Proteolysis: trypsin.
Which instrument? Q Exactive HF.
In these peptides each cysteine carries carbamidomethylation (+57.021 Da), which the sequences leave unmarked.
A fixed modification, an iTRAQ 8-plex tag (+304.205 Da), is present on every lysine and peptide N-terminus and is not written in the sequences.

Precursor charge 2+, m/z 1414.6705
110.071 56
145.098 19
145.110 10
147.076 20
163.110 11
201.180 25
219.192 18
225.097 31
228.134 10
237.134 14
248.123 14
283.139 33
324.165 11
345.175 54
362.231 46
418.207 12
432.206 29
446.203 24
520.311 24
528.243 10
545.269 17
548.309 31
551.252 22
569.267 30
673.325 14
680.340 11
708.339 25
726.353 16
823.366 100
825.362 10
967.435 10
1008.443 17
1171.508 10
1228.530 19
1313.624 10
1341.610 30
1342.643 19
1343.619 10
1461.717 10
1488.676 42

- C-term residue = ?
  Q, glutamine.

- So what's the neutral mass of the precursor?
  2827.326 Da. Working: subtract the proton mass 1.00728 from the m/z, then multiply by 2.

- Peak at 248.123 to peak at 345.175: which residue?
  Gap 97.052: proline (P), residue mass 97.053.

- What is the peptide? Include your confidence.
  GWCN(+0.98)GQYGLFPANYVQVHSPTQ
Probability: 99%

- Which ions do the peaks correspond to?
  y1 147.076, y2 248.123, y3 345.175, y4 432.206, y5 569.267, b1 362.231, b2 548.309, b3 708.339, b4 823.366, b6 1008.443, b7 1171.508, b8 1228.530, b9 1341.610, b10 1488.676, y5-H2O 551.252, a2 520.311, a3 680.340, a9 1313.624, int(HS) 225.097, int(VQ) 228.134, int(VH) 237.134, int(PAN) 283.139, int(VHS) 324.165, int(PANY) 446.203, int(PANYV) 545.269, int(PANYVQ) 673.325, Imm-H 110.071

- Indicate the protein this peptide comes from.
  Putative src substrate cortactin (C7M84_000656, A0A3R7PRV1), residues 90 to 111.

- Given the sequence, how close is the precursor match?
  The deviation from the calculated m/z of 1414.6738 is -2.4 ppm.

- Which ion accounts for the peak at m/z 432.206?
  That's y4 at m/z 432.206, in other words the last 4 residues (SPTQ), charge 1+.